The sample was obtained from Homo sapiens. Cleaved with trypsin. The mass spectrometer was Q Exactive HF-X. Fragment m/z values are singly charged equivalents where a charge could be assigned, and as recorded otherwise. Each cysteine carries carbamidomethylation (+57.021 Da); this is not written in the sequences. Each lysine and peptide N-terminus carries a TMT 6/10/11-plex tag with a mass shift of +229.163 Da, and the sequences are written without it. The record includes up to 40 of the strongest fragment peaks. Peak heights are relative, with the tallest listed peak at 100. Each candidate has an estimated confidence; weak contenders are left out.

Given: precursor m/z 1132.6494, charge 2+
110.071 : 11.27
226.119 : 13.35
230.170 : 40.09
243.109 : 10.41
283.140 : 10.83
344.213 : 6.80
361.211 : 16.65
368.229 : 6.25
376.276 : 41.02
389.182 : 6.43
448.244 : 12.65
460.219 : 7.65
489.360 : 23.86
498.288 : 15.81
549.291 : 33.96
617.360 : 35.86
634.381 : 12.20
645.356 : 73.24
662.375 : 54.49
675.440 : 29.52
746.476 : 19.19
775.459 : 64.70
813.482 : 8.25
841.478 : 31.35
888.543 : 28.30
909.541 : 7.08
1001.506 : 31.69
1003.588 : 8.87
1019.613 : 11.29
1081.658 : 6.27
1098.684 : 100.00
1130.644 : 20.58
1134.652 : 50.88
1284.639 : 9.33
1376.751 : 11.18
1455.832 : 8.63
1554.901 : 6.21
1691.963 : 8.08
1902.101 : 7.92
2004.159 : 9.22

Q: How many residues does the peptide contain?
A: It contains 15 residues.

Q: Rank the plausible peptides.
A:
#1 MSTLLINQPQYAWLK - 0.99

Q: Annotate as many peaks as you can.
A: int. QP = 226.12, whole tag = 230.17, int. NQ = 243.11, b1 = 361.21, y1 = 376.28, int. PQY = 389.18, b2 = 448.24, int. PQYA = 460.22, y2 = 489.36, b3 = 549.29, a4 = 634.38, b4 = 662.38, y3 = 675.44, y4 = 746.48, b5 = 775.46, b6 = 888.54, y5 = 909.54, b8 = 1130.64, y7 = 1134.65, y9 = 1376.75